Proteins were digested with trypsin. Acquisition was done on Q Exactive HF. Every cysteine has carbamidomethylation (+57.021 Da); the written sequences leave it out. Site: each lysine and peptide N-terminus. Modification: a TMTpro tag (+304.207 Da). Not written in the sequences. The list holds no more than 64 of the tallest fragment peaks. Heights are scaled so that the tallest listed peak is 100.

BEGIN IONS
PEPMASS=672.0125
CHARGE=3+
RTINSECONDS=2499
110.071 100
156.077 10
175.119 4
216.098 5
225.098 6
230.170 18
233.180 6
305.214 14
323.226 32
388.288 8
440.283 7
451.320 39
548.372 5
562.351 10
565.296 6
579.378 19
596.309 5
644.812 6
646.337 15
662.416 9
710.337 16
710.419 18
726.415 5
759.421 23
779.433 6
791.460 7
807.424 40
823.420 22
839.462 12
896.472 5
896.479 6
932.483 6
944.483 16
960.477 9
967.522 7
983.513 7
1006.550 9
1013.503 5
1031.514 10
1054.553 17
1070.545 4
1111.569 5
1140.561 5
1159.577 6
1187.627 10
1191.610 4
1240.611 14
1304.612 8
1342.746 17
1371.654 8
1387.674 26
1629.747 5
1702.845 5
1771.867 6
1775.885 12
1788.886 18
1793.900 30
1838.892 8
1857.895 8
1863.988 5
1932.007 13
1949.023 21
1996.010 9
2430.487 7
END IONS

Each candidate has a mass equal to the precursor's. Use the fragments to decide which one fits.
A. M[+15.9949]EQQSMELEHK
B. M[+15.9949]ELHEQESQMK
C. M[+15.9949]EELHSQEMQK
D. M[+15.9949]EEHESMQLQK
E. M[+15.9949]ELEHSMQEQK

Choose C, M[+15.9949]EELHSQEMQK.

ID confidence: 98%
Peak labels:
110.07,immonium H
451.32,y1
759.42,b4-CH4SO
823.42,b4
579.38,y2
710.42,y3
1054.55,y6
710.34,b3
646.34,b3-CH4SO
305.21,cleaved tag
1240.61,b8-CH4SO
839.46,y4
562.35,y2-NH3
960.48,b5
1371.65,b9-CH4SO
1304.61,b8
967.52,y5
983.51,b6-CH4SO
896.48,b5-CH4SO
932.48,a5
596.31,y7(2+)
1111.57,b7-CH4SO
1191.61,y7